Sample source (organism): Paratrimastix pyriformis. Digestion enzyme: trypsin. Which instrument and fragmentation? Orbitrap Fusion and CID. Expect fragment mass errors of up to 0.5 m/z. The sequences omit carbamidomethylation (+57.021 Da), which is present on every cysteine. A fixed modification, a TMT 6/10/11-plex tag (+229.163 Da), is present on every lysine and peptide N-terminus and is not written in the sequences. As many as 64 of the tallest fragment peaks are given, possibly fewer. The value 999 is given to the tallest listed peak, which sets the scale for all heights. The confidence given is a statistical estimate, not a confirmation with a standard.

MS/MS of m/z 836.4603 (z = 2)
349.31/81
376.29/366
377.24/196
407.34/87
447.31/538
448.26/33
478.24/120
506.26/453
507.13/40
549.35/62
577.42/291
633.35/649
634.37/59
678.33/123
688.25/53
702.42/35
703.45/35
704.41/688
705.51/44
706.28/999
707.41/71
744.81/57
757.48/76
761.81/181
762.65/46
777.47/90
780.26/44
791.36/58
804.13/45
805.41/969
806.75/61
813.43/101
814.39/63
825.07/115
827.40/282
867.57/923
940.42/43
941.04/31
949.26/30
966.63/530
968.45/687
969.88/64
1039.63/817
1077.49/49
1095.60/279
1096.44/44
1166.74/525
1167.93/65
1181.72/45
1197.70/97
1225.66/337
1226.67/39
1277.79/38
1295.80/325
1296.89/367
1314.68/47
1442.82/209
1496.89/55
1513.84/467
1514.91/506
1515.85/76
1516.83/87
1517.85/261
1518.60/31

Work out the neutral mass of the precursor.
1670.906 Da. Working: subtract the proton mass 1.00728 from the m/z, then multiply by 2.

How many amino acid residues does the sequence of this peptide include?
Residue count: 10.

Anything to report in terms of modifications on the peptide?
No reportable modification.

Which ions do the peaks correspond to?
349.31 a1
376.29 y1
377.24 b1
447.31 y2
448.26 y2 iso1
478.24 a2
506.26 b2
507.13 b2 iso1
549.35 a3
577.42 b3
633.35 y3
634.37 y3 iso1
678.33 a4
688.25 b4-H2O
704.41 y4
705.51 y4 iso1
706.28 b4
707.41 b4 iso1
777.47 a5
805.41 b5
827.40 parent-H2O++
867.57 y5
940.42 a6
966.63 y6
968.45 b6
1039.63 b7
1095.60 y7
1096.44 y7 iso1
1166.74 y8
1167.93 y8 iso1
1197.70 a8
1225.66 b8
1226.67 b8 iso1
1277.79 y9-H2O
1295.80 y9

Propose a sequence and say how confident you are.
FEAEVYAWAK
How sure: 99%
Not ruled out: none